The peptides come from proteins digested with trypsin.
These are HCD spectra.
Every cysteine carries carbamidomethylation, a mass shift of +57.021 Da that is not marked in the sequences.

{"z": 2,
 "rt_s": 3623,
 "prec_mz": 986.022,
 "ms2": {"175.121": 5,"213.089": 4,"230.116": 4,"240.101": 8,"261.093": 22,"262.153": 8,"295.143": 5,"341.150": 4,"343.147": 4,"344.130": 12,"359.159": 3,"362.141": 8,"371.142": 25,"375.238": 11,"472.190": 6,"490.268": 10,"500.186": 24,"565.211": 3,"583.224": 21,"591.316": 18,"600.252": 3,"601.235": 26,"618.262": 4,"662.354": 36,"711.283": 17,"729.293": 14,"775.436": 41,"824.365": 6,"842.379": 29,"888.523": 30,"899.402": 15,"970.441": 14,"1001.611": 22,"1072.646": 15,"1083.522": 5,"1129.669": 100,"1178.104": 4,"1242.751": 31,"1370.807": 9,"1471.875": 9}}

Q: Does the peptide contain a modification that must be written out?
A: Affirmative: cyclisation to pyroglutamate on the N-terminus.

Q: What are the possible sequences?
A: (pyro)-QQMETQIGALILATDISR (firm)

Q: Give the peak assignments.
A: 175.121 = y1, 230.116 = internal TQ, 240.101 = b2, 261.093 = internal ME, 262.153 = y2, 341.150 = internal ETQ-H2O, 343.147 = a3, 344.130 = internal MET-H2O, 359.159 = internal ETQ, 362.141 = internal MET, 371.142 = b3, 375.238 = y3, 472.190 = a4, 490.268 = y4, 500.186 = b4, 583.224 = b5-H2O, 591.316 = y5, 601.235 = b5, 662.354 = y6, 711.283 = b6-H2O, 729.293 = b6, 775.436 = y7, 824.365 = b7-H2O, 842.379 = b7, 888.523 = y8, 899.402 = b8, 970.441 = b9, 1001.611 = y9, 1072.646 = y10, 1083.522 = b10, 1129.669 = y11, 1242.751 = y12, 1370.807 = y13, 1471.875 = y14

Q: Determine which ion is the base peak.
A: m/z 1129.669 corresponds to y11, i.e. the last 11 residues (GALILATDISR), charge 1+.

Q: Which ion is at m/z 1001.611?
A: The ion at m/z 1001.611 is y9, corresponding to the last 9 residues (LILATDISR), charge 1+.